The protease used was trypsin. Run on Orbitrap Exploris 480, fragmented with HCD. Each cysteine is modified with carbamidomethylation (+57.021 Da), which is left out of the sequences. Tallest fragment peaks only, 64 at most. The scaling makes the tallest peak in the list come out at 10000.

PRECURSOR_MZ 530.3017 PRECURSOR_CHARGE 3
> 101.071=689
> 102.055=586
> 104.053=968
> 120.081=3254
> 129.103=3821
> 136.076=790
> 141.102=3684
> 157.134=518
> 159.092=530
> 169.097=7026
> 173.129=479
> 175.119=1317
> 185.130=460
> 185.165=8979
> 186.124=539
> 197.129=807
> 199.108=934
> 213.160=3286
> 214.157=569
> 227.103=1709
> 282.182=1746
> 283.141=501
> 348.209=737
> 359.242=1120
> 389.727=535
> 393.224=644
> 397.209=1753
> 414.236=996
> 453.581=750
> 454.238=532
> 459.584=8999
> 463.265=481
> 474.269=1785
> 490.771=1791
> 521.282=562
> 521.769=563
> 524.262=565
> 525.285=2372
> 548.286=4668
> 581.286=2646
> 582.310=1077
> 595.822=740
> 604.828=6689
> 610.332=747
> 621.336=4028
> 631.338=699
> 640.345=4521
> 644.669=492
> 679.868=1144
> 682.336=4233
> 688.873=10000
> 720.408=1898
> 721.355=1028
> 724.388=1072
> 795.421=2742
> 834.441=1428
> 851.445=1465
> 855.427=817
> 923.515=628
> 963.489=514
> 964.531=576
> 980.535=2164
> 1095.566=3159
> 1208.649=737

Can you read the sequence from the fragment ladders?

In neutral form, the 3+ precursor at m/z 530.3017 has a mass of 1587.883 Da.

In the y series, reading runs from the C-terminus and begins at water plus a proton (19.018):
y1 175.119: +156.101 = R
y3 393.224: +218.105 = maybe A + F; order not shown
y4 524.262: +131.038 = M
y5 581.286: +57.024 = G
y6 682.336: +101.050 = T
y7 795.421: +113.085 = L/I
y8 923.515: +128.094 = K
y9 980.535: +57.020 = G
y10 1095.566: +115.031 = perhaps D
y11 1208.649: +113.083 = L/I
Mass difference, last y ion to MH+: 380.24 = a stretch that the mass alone does not identify

Partial sequence: [gap 380.24]L[gap 115.031]GKLTGM[gap 218.105]R. Mass does not tell L from I, so L stands for either.

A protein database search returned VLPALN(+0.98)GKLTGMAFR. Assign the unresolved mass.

VLPA weighs 380.242, for the gap of 380.24.
N(+0.98) weighs 115.027, for the gap of 115.031.
AF weighs 218.106, for the gap of 218.105.
Calculated mass 1587.881 Da; observed 1587.883 Da.

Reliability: 99%
Peak annotations: y1 = 175.119 | y3 = 393.224 | y4 = 524.262 | y5 = 581.286 | y6 = 682.336 | y7 = 795.421 | y8 = 923.515 | y9 = 980.535 | y9++ = 490.771 | y10 = 1095.566 | y10++ = 548.286 | y11 = 1208.649 | y11++ = 604.828 | y12++ = 640.345 | y13++ = 688.873 | y13+++ = 459.584 | b2 = 213.160 | y11-H2O++ = 595.822 | y12-H2O++ = 631.338 | y13-H2O++ = 679.868 | a2 = 185.165 | internal-PA-CO = 141.102 | internal-AL-CO = 157.134 | internal-PA = 169.097 | internal-AL = 185.130 | internal-GK = 186.124 | internal-LPA = 282.182 | internal-PALN(+0.98) = 397.209 | internal-LN(+0.98)GK = 414.236 | immonium M = 104.053 | immonium F = 120.081